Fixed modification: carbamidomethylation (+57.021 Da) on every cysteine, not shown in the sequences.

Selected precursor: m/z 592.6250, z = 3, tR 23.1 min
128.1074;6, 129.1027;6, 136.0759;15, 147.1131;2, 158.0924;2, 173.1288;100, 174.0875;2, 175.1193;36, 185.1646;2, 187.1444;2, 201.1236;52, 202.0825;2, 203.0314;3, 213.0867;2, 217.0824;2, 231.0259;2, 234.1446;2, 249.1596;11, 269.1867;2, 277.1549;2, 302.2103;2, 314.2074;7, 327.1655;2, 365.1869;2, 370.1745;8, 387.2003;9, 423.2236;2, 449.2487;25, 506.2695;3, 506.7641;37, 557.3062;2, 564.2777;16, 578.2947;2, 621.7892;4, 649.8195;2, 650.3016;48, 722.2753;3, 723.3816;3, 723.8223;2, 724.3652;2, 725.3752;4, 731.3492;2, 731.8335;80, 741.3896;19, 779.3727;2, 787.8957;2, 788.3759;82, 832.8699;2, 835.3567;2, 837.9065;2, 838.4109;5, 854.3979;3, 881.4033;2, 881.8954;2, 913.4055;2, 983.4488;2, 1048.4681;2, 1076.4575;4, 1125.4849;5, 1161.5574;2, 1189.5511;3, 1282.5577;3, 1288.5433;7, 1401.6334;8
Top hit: TVIYGDN[+0.9840]DRPSGIPDR, near certain
PTMs: deamidation on N7 | Molecular formula: C75H118N22O28 | Theoretical neutral mass: 1774.8486 Da | Mass error: +2.6 ppm | Matched intensity: 84% | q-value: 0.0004 | Order not fixed by the main ion series: P10-S11, G12-I13, P14-D15
Assigned peaks: y1 (175.1193); y3 (387.2003); y5 (557.3062); y7 (741.3896); y8++ (449.2487); y9++ (506.7641); y10++ (564.2777); y11++ (621.7892); y12++ (650.3016); y13++ (731.8335); y14++ (788.3759); y15++ (837.9065); b2 (201.1236); b3 (314.2074); y1-NH3 (158.0924); y3-NH3 (370.1745); y7-H2O (723.3816); y7-NH3 (724.3652); y12-NH3 (1282.5577); y14-H2O++ (779.3727); a2 (173.1288); internal PD (213.0867); internal IY-CO (249.1596); internal IY (277.1549); immonium Y (136.0759)

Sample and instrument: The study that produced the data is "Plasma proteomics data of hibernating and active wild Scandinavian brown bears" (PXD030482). Organism of origin: Ursus arctos arctos. EDTA plasma denatured with deoxycholate, reduced, alkylated, 50K MWCO filtration, permeate trypsin digested, StageTip desalted; nanoLC (C18, 60 min gradient) Q Exactive HF, data-dependent top-20 HCD, positive mode. The protein sample was treated with trypsin for digestion. Tandem mass spectra were obtained on Q Exactive HF by means of HCD fragmentation.